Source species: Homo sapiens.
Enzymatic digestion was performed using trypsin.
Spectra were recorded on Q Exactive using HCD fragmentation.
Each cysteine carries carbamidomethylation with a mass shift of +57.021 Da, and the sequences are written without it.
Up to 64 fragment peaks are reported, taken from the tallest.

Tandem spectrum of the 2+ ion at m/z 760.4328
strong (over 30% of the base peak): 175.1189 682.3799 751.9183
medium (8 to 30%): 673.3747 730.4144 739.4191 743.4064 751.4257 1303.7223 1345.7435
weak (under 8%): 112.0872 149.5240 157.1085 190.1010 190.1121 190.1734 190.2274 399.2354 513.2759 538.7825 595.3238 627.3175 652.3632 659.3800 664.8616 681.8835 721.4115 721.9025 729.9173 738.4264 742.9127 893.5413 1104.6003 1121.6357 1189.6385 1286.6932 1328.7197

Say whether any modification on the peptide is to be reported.
No reportable modification.

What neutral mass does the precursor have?
That works out to 1518.851 Da: (m/z − 1.00728) × 2.

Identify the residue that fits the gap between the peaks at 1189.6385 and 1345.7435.
The gap comes to 156.1050. The residue that fits is arginine (R), residue mass 156.1011.

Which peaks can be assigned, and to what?
112.0872  imm(R-NH3)
157.1085  y1-H2O+
175.1189  y1+
399.2354  b3+
513.2759  b4+
538.7825  b9++
595.3238  b10++
627.3175  b5+
664.8616  b11-NH3++
673.3747  b11++
682.3799  y11++
751.4257  precursor-H2O++
751.9183  precursor-NH3++
893.5413  y7+
1104.6003  y9-NH3+
1121.6357  y9+
1189.6385  b10+
1328.7197  b11-NH3+
1345.7435  b11+

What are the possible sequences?
* RLENNHAQLLRR | 0.99

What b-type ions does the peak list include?
b3, b4, b5, b9, b10 and b11.

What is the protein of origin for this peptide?
Caveolae-associated protein 2 (CAVIN2, O95810), residues 141 to 152.